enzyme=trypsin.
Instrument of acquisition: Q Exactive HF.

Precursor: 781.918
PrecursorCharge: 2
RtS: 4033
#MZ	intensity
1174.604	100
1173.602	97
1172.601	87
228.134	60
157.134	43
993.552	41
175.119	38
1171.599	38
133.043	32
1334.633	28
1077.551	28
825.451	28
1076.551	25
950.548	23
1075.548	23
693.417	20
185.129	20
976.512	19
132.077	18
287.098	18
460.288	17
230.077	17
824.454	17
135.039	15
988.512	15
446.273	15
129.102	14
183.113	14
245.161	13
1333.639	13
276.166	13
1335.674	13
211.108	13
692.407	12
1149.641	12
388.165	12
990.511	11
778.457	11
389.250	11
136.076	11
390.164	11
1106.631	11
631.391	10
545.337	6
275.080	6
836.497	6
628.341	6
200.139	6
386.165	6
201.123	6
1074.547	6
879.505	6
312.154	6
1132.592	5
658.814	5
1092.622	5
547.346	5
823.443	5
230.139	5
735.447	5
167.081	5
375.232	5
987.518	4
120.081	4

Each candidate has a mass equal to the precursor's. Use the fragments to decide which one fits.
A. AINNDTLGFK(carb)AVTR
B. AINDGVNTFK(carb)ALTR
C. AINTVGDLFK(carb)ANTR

AINDGVNTFK(carb)ALTR, labeled B.

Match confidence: 90%
Identified fragments: [(1174.604, "b11"), (157.134, "a2"), (993.552, "y8"), (175.119, "y1"), (185.129, "b2"), (976.512, "y8-NH3"), (287.098, "internal-NDG"), (460.288, "y4"), (276.166, "y2"), (1149.641, "y10"), (778.457, "y6"), (389.250, "y3"), (631.391, "y5"), (386.165, "internal-NDGV"), (879.505, "y7"), (1092.622, "y9"), (120.081, "immonium F")]